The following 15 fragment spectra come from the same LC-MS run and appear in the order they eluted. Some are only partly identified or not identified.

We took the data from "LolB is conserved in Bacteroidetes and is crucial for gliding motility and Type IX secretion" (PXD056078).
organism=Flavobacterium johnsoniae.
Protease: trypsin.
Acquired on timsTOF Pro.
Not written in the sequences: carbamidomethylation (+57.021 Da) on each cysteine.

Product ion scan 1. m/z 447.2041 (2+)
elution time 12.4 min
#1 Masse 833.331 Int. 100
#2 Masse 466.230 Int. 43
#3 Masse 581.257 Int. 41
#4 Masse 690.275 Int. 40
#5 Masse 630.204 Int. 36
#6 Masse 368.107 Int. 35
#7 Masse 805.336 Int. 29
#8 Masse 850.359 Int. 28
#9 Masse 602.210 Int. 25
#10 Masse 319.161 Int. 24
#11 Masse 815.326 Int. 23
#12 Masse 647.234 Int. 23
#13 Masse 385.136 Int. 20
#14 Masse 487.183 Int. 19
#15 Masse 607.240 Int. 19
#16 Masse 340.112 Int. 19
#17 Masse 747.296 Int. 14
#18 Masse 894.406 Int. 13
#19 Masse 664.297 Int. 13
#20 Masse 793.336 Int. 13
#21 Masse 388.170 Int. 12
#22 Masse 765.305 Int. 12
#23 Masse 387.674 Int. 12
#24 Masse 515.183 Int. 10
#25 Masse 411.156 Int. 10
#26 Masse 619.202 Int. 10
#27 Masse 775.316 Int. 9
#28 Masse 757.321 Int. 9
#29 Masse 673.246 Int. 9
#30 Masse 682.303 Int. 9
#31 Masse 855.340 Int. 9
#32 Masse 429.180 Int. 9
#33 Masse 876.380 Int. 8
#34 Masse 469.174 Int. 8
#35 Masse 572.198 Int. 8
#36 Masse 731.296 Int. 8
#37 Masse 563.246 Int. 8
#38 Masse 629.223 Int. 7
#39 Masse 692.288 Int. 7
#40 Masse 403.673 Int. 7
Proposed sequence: AT(-h2o)ASDFDGK [toss-up, 45%]; or ATAS(-h2o)DFDGK [long shot, 35%]; or ATASD(-h2o)FDGK [long shot, 10%]
The fragments leave the site open.
Peak labels (top candidate):
ion	m/z
y3	319.161
y4	466.230
y5-H2O	563.246
y5	581.257
b7	690.275
b8	747.296
y8-NH3	805.336

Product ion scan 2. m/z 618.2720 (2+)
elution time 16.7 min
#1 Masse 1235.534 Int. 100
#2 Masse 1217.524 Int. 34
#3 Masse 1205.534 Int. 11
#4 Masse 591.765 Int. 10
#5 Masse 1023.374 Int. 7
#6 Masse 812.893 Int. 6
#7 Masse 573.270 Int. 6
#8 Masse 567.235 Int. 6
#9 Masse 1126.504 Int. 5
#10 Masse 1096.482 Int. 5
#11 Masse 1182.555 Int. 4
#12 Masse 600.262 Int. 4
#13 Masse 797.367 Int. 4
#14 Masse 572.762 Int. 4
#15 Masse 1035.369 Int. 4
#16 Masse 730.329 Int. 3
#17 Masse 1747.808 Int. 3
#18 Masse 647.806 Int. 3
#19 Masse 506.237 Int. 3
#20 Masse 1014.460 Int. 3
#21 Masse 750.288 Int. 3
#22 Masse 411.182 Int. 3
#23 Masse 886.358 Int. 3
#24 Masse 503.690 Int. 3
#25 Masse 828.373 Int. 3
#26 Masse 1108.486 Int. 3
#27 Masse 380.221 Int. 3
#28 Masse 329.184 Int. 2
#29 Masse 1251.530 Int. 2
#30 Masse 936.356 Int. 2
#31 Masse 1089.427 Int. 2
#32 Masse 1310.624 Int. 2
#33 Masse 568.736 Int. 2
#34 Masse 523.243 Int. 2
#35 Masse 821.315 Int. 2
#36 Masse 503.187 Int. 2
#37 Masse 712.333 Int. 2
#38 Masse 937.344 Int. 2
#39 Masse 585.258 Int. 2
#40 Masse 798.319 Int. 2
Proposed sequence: VLSDAGYCQAK, carrying an aluminium ion in place of three protons (+23.958 Da) at an undetermined site [toss-up, 40%]
Peak labels:
ion	m/z
y3-NH3	329.184
y9-H2O^2+	503.187
y4	506.237
b6	567.235
y10^2+	568.736
y7	797.367
y8	936.356
y9	1023.374
b10	1089.427
precursor	1235.534

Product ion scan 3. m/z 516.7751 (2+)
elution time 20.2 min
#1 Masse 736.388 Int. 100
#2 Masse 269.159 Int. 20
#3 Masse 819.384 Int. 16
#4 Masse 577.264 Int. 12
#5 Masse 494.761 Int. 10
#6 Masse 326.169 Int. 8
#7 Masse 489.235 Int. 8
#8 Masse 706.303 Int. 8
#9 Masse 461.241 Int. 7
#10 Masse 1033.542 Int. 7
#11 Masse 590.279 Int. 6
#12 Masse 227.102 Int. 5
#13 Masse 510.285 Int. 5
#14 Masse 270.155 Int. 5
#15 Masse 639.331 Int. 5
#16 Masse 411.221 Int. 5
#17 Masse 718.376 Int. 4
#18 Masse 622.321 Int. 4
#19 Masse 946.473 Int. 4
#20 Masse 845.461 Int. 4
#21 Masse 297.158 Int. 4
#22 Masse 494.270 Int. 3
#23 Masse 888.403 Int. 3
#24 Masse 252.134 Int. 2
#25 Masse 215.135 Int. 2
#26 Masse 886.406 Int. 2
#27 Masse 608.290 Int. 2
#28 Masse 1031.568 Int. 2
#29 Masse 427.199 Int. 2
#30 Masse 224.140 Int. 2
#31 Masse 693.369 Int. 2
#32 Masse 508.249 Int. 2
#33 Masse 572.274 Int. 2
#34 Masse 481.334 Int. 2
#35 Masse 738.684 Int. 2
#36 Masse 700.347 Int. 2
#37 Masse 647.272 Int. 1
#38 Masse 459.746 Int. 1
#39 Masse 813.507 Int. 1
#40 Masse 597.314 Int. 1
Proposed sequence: NT(-h2o)VPEVYTK [very likely, 85%]
Calculated mass: 1031.5288 Da | Backbone bonds with an ion: 5 of 8 | Order not fixed by the main ion series: T2-V3, Y7-K9
Peak labels:
ion	m/z
internal PE	227.102
a3	269.159
b3	297.158
internal VPE	326.169
y3	411.221
y8^2+	459.746
internal PEVY	489.235
precursor-NH3^2+	508.249
y4	510.285
internal PEVYT	590.279
b6	622.321
y5	639.331
y6-H2O	718.376
y6	736.388

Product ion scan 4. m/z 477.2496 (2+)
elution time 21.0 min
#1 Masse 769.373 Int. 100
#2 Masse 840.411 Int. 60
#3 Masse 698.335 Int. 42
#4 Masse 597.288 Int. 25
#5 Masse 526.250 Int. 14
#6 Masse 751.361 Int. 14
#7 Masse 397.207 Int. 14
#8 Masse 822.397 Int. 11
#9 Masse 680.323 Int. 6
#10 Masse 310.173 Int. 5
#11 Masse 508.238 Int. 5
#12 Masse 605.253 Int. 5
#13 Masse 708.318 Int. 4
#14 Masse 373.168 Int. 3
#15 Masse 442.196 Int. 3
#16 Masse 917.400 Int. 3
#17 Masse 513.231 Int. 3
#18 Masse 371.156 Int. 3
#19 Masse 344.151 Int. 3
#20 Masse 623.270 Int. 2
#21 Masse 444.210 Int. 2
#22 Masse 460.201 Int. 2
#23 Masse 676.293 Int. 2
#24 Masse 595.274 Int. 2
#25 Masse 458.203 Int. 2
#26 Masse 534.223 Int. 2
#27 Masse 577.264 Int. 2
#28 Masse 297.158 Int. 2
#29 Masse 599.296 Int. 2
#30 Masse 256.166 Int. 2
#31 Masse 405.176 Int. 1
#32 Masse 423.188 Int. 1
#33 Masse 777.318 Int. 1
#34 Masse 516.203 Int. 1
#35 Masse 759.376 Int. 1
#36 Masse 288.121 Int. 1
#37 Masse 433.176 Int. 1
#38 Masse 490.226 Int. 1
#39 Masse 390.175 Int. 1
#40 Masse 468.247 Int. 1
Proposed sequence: LAATAESYK [near certain, 99%]
Calculated mass: 952.4866 Da | Backbone bonds with an ion: 7 of 8 | Order not fixed by the main ion series: Y8-K9
Peak labels:
ion	m/z
b3	256.166
internal AES	288.121
y2	310.173
y3	397.207
precursor-H2O^2+	468.247
y4-H2O	508.238
y4	526.250
y5	597.288
y6-H2O	680.323
y6	698.335
y7-H2O	751.361
y7	769.373
y8-H2O	822.397
y8	840.411

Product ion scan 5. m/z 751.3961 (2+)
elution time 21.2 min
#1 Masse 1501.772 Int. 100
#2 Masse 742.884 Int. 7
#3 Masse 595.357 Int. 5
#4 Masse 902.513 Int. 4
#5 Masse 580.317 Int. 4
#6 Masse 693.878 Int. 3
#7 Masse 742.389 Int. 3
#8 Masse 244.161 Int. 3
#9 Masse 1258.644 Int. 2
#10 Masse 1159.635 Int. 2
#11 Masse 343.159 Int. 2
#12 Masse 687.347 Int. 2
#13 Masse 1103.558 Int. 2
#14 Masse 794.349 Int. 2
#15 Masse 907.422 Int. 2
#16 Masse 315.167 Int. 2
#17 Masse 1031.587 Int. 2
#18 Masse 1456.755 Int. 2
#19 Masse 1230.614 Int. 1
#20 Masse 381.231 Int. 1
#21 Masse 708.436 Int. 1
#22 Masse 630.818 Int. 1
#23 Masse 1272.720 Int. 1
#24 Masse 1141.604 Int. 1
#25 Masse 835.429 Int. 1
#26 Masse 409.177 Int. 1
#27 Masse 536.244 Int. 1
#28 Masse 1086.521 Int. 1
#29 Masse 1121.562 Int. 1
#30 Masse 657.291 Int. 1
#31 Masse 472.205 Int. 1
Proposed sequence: N(deam)NIEQGHITLHPK [very likely, 95%]
Calculated mass: 1500.7685 Da | Backbone bonds with an ion: 10 of 12 | Order not fixed by the main ion series: T9-L10, P12-K13
Peak labels:
ion	m/z
y2	244.161
a3	315.167
b3	343.159
y3	381.231
b4	472.205
y10^2+	580.317
y5	595.357
b6	657.291
y12^2+	693.878
y6	708.436
precursor-H2O^2+	742.389
precursor-NH3^2+	742.884
b7	794.349
y8	902.513
b8	907.422
b10-H2O	1103.558
b10	1121.562
y10-H2O	1141.604
y10	1159.635
y11	1272.720
precursor	1501.772

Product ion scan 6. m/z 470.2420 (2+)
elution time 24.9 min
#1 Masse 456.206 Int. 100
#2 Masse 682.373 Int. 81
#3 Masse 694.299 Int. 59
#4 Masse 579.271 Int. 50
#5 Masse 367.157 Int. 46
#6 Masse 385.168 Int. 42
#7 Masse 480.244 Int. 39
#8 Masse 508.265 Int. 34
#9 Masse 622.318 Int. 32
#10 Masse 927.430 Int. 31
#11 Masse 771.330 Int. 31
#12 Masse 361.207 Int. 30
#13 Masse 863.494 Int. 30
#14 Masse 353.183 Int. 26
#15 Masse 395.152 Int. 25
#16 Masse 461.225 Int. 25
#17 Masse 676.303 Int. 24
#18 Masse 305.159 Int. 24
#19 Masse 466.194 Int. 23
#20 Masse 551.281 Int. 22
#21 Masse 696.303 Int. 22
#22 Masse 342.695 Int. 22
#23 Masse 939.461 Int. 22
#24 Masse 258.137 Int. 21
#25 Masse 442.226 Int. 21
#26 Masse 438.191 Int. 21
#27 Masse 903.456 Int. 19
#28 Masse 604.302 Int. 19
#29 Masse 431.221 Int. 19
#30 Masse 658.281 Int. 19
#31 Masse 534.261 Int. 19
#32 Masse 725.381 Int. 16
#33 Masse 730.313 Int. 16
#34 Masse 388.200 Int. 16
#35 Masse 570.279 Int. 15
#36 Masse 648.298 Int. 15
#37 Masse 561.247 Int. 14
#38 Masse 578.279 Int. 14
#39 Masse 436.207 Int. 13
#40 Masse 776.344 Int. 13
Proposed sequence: EQLIADVK + an aluminium ion in place of three protons (+23.958 Da) (site open) [very likely, 90%]
Peak labels:
ion	m/z
b3-H2O	353.183
y3-H2O	367.157
y3	385.168
y4-H2O	438.191
y4	456.206
y5-H2O	551.281
y6	682.373
b6	694.299
b7-NH3	776.344

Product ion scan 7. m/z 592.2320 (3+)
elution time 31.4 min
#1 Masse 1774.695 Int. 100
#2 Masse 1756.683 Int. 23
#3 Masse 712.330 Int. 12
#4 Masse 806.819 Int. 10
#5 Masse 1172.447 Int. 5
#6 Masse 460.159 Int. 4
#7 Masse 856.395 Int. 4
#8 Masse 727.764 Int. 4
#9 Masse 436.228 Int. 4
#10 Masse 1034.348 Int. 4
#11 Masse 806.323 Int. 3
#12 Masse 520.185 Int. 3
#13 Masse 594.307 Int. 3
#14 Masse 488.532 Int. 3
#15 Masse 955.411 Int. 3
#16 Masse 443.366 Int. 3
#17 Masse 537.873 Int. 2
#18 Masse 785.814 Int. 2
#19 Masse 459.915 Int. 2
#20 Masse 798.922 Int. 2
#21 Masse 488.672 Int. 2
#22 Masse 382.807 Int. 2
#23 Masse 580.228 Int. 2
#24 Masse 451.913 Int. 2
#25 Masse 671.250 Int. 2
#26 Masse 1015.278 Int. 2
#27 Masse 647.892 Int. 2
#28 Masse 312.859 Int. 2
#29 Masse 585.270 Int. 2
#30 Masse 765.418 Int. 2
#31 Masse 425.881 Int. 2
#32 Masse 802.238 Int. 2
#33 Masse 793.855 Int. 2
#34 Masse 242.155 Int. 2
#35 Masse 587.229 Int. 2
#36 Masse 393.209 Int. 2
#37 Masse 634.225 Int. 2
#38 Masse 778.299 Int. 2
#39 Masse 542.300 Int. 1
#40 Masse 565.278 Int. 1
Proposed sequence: YGTVSEEDGSFEFNR with a calcium ion in place of two protons (+37.947 Da); the site is not settled [toss-up, 40%]
Peak labels:
ion	m/z
y3	436.228
y4	565.278
y10^2+	634.225
y5	712.330
y14^2+	806.323
y7	856.395

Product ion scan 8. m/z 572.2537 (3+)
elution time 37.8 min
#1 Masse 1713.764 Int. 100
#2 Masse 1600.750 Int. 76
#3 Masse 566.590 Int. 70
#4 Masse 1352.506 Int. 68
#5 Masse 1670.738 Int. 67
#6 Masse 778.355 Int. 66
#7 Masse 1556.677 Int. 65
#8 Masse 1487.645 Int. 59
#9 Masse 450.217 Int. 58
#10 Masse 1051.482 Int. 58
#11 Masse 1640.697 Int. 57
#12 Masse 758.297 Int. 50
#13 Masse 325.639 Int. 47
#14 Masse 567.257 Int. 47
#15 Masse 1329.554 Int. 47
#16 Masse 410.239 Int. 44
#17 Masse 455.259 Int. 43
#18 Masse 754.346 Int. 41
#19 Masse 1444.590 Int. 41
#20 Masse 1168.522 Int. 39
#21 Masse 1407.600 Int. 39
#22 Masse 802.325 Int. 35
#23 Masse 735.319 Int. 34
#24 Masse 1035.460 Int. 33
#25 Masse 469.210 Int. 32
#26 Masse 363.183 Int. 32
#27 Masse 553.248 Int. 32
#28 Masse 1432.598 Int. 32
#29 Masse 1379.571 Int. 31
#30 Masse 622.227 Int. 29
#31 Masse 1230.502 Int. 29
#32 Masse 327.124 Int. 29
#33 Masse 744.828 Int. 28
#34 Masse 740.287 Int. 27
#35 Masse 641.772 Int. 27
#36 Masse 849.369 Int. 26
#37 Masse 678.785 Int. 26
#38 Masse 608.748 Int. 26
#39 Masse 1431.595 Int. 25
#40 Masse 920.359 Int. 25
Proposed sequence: GGLNLSNWAGGDVSDTK with an aluminium ion in place of three protons (+23.958 Da) (unlocalised) [toss-up, 40%]
Peak labels:
ion	m/z
y3	363.183
y4	450.217
b5	455.259
y16^3+	553.248
precursor-NH3^3+	566.590
y13-NH3^2+	678.785
y14-H2O^2+	735.319
y8	802.325
y14	1487.645
y15	1600.750
y16-NH3	1640.697

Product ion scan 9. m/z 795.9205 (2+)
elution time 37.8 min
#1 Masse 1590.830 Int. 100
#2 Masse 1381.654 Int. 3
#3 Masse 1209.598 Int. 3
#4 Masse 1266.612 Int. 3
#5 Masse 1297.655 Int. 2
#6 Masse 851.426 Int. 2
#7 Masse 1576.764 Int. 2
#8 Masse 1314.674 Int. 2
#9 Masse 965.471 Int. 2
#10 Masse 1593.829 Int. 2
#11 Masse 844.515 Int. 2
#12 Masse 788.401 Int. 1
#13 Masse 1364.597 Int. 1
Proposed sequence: YLPEEDRWITLR [toss-up, 60%]
Peak labels:
ion	m/z
y6	844.515
y10-NH3	1297.655
y10	1314.674
precursor	1590.830

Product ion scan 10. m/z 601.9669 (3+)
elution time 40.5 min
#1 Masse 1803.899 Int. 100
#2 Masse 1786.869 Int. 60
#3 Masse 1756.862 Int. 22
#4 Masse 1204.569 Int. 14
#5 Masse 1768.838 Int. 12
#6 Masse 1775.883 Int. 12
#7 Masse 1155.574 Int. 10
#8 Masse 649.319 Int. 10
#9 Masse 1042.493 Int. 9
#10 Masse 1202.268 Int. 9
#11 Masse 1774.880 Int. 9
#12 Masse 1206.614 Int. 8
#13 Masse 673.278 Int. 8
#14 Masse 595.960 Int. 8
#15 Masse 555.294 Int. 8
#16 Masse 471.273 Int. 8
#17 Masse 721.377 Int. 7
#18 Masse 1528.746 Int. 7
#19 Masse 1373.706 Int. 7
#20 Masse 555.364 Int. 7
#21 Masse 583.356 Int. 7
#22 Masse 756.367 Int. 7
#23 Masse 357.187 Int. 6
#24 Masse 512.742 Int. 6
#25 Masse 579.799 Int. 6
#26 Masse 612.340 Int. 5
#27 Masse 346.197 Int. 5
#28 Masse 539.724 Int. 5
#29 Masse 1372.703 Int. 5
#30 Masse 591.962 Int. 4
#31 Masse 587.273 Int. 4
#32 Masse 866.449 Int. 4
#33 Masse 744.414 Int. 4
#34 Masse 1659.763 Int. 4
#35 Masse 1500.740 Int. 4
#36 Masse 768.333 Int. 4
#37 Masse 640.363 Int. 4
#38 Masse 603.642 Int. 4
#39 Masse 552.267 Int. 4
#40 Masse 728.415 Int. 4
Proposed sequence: unknown

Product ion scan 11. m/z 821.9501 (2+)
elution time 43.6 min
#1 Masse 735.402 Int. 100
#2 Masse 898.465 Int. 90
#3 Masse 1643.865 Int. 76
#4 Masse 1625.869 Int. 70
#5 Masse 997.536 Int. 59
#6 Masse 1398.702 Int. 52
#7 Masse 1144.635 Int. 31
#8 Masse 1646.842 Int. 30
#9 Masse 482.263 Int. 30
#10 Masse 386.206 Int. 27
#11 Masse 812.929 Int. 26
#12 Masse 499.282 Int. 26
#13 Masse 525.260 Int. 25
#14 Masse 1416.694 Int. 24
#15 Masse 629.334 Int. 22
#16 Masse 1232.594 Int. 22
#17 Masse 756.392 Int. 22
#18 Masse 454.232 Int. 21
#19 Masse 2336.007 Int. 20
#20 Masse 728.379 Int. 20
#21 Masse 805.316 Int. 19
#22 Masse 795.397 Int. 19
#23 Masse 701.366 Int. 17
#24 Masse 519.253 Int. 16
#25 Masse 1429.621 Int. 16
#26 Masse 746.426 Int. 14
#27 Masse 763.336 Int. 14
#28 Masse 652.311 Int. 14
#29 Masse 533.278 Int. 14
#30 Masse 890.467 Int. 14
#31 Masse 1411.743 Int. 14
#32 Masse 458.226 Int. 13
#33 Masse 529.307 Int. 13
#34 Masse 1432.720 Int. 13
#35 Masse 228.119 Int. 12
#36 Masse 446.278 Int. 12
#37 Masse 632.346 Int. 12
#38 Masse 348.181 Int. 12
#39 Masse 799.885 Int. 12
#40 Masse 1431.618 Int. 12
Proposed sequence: IIGNTFVYPIAGYSK [near certain, 99%]
Calculated mass: 1641.8766 Da | Backbone bonds with an ion: 7 of 14 | Order not fixed by the main ion series: G3-T5, P9-I10, G12-K15
Peak labels:
ion	m/z
y4	454.232
b5-NH3	482.263
b5	499.282
y5	525.260
b6-NH3	629.334
y7	735.402
y14-H2O^2+	756.392
precursor-H2O^2+	812.929
b8-H2O	890.467
y8	898.465
y9	997.536
y13-H2O	1398.702
y13	1416.694

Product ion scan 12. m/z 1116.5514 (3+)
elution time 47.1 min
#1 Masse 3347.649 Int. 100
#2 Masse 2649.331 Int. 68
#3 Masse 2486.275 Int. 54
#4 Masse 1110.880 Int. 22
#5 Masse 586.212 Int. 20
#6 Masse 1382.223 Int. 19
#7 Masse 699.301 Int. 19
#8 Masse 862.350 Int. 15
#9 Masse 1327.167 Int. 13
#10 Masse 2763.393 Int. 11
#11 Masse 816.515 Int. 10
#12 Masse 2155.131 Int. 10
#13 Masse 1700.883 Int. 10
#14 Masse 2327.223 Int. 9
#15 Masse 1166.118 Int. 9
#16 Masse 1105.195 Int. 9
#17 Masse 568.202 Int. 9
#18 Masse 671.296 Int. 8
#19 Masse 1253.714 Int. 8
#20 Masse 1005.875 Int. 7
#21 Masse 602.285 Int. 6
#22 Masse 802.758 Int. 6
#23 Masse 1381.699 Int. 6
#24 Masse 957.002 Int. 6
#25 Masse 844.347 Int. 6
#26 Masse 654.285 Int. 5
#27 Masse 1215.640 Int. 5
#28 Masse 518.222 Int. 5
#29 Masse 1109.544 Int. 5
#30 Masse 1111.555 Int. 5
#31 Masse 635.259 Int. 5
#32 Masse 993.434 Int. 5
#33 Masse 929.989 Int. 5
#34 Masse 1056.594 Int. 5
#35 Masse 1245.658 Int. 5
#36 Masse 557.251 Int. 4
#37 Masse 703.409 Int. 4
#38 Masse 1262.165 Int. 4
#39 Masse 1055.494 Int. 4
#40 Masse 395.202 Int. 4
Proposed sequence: N(deam)GYSYIYGTGDAATVLYAEDKYDITKEVVK [toss-up, 55%]
Peak labels:
ion	m/z
b5-H2O	568.202
b5	586.212
a6	671.296
b6	699.301
y7	816.515
b7-H2O	844.347
b7	862.350
y16^2+	957.002
precursor-NH3^3+	1110.880
y25^2+	1381.699
y14	1700.883
y23	2486.275
y24	2649.331

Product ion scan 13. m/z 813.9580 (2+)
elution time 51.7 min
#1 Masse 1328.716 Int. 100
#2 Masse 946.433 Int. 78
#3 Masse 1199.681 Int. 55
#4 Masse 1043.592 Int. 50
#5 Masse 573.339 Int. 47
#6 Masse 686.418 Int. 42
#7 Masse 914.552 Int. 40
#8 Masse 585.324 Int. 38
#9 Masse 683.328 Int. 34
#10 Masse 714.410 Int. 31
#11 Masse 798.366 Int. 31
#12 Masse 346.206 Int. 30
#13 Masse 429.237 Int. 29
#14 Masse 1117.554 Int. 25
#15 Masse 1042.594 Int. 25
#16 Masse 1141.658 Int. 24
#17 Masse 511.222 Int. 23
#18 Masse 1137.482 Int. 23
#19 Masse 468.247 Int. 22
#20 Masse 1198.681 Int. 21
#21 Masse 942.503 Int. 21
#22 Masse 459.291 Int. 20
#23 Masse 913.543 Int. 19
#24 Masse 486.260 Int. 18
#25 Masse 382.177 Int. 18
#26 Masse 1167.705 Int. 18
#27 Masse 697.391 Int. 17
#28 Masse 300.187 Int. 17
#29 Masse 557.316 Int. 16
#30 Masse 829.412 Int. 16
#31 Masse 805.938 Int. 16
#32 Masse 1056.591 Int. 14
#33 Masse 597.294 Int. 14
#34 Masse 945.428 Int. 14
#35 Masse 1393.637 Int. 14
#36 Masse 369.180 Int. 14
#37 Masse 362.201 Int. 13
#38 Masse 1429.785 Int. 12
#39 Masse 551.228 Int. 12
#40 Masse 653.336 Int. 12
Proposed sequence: SLVEGVENILNLQAK [near certain, 99%]
Calculated mass: 1625.8988 Da | Backbone bonds with an ion: 9 of 14 | Order not fixed by the main ion series: S1-V3, N8-I9, Q13-K15
Peak labels:
ion	m/z
b3	300.187
y3	346.206
b4	429.237
y4	459.291
b5-H2O	468.247
b5	486.260
y5	573.339
b6	585.324
y6	686.418
y8	913.543
y9	1042.594
y10	1141.658
y11	1198.681

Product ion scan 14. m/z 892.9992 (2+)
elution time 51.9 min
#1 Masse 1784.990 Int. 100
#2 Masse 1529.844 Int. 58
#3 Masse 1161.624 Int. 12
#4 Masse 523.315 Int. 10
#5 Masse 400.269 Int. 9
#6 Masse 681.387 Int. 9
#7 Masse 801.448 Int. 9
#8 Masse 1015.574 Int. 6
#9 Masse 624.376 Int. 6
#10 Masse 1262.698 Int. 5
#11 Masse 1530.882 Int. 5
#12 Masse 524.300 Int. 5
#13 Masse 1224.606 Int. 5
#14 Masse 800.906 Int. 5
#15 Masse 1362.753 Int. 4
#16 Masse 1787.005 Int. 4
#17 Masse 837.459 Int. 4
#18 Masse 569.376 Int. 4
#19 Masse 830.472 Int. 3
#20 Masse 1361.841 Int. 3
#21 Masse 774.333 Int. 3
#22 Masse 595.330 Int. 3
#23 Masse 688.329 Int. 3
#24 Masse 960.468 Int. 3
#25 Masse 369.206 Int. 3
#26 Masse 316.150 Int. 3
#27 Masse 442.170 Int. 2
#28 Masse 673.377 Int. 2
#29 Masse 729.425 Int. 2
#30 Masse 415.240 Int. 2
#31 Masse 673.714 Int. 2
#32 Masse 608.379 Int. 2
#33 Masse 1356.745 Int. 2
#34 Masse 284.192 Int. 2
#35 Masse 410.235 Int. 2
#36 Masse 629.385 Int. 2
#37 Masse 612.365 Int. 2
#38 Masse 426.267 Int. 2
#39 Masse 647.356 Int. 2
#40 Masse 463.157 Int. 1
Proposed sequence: LAAPAVTFGDITEVPKR [likely, 70%]
Peak labels:
ion	m/z
y3	400.269
b6	523.315
b7	624.376
y12^2+	681.387
y6	729.425
y10	1161.624
y11	1262.698
y14	1529.844

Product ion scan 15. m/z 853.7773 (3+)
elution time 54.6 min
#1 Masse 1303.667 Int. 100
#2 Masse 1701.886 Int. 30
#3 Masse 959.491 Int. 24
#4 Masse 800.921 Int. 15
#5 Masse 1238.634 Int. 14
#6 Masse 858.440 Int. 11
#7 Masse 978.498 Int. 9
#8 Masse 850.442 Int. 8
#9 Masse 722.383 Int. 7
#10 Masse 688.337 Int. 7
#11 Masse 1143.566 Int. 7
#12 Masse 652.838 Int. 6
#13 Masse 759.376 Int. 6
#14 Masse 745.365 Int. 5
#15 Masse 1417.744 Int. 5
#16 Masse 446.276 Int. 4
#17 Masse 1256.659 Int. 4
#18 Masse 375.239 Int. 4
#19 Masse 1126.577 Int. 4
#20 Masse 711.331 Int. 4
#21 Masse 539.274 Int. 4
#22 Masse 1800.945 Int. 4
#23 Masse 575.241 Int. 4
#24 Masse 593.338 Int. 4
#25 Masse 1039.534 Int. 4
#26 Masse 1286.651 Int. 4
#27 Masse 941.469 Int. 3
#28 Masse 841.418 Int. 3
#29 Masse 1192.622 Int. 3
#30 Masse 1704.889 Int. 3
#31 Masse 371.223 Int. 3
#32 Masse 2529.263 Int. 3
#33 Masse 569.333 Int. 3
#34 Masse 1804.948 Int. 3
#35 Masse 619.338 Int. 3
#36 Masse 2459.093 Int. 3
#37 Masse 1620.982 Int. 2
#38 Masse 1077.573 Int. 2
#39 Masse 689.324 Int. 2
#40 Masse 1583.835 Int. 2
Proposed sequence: ITDMGGIAVTPSIPEVQQEFASLR [near certain, 99%]
Calculated mass: 2558.3050 Da | Backbone bonds with an ion: 14 of 23 | Order not fixed by the main ion series: I1-G6, P11-S12, P14-E15, S22-R24
Peak labels:
ion	m/z
y3	375.239
y4	446.276
b6	575.241
y5	593.338
b7	688.337
internal PEVQQE	711.331
y6	722.383
b8	759.376
y14^2+	800.921
y7	850.442
b9	858.440
b10-H2O	941.469
b10	959.491
y8	978.498
y9	1077.573
b12	1143.566
b13-H2O	1238.634
b13	1256.659
y11-NH3	1286.651
y11	1303.667
y14-NH3	1583.835
y15	1701.886
y16	1800.945